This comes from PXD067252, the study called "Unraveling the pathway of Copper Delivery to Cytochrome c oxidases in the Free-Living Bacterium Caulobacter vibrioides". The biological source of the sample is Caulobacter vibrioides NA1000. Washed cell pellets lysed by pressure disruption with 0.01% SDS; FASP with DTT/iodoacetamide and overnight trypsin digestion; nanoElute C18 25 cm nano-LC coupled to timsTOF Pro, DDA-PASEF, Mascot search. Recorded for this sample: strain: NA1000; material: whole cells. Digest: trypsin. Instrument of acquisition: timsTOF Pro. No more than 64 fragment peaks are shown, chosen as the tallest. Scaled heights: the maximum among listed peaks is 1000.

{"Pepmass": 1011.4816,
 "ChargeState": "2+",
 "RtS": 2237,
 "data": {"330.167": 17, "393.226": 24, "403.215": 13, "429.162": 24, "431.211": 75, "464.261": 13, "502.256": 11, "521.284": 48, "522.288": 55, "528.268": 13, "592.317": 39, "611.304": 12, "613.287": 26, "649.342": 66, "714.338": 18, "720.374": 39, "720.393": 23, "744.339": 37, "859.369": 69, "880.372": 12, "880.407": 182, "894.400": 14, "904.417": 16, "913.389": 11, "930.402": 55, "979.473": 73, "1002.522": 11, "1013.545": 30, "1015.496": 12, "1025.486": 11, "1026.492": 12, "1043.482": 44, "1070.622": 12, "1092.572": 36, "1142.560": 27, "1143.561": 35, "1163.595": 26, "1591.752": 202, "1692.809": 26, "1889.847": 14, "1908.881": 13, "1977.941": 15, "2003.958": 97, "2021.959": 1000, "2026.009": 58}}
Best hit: LTDTPTDDALVC(cam)AGAGAAFR
Chance of being right: 99%
Also possible: none
Formula: C85H136N24O31S; Share of listed intensity explained: 85%; Bonds covered: 16 of 19; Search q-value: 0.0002; Taxon: Caulobacter vibrioides; Precursor neutral mass: 2020.949 Da; Order not fixed by the main ion series: T6-D7, A18-R20
Fragment ions: y3 = 393.23, y4 = 464.26, y5 = 521.28, y6 = 592.32, y7 = 649.34, y8 = 720.37, y9 = 880.41, y10 = 979.47, y11 = 1092.57, y12 = 1163.60, y16 = 1591.75, y17 = 1692.81, y18²⁺ = 904.42, y19 = 1908.88, b3 = 330.17, b4 = 431.21, b5 = 528.27, b7 = 744.34, b8 = 859.37, b9 = 930.40, b10 = 1043.48, b11 = 1142.56, b6-H2O = 611.30, b10-H2O = 1025.49, a10 = 1015.50, precursor = 2021.96, PTDD internal = 429.16, PTDDAL internal = 613.29, b10-H2O+i = 1026.49, b11+i = 1143.56